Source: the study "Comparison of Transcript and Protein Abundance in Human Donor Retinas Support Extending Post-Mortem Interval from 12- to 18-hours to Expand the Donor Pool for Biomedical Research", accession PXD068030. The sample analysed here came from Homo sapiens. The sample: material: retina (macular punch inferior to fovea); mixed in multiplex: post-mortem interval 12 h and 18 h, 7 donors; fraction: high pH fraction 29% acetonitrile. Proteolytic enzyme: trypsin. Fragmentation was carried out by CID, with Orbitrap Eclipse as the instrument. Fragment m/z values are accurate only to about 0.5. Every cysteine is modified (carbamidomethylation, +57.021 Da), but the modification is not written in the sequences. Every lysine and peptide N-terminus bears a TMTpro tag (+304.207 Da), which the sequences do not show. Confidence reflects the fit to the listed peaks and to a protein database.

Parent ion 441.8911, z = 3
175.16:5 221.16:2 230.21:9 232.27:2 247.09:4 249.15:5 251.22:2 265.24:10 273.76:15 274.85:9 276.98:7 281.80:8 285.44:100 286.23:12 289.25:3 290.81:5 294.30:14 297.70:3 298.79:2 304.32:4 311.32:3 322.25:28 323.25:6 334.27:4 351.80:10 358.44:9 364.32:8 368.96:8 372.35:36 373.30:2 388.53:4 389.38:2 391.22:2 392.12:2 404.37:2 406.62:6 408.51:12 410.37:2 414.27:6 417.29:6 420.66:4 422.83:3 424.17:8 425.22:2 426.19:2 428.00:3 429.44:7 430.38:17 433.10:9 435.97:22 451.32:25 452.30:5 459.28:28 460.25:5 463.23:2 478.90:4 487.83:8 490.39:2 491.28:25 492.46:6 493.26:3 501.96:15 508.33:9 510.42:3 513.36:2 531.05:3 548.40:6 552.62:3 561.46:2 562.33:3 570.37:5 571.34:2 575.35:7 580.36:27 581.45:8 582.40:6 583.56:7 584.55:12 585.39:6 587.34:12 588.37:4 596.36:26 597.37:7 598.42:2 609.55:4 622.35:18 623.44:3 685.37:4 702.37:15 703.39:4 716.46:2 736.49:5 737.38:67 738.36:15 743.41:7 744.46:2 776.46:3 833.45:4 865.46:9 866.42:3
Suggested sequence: WMDQHFR
Probability correct: 99%
Other possibilities: n/a
Calculated mass: 1322.6515 Da
Mass error: +0.0 ppm
Backbone bonds with an ion: 6 of 6
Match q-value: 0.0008
Source protein: Glucose-6-phosphate isomerase (GPI, P06744)
Position in protein: 302-308
Species: Homo sapiens
Neutral mass: 1322.651 Da
Residues whose order the peaks leave open: none
Ions assigned:
  175.16 y1
  230.21 y3 2+
  294.30 y4 2+
  322.25 y2
  351.80 y5 2+
  433.10 b4 2+
  435.97 prec-H2O 3+
  459.28 y3
  460.25 y3 isotope
  491.28 b1
  492.46 b1 isotope
  501.96 b5 2+
  587.34 y4
  588.37 y4 isotope
  622.35 b2
  623.44 b2 isotope
  702.37 y5
  703.39 y5 isotope
  737.38 b3
  738.36 b3 isotope
  833.45 y6
  865.46 b4
  866.42 b4 isotope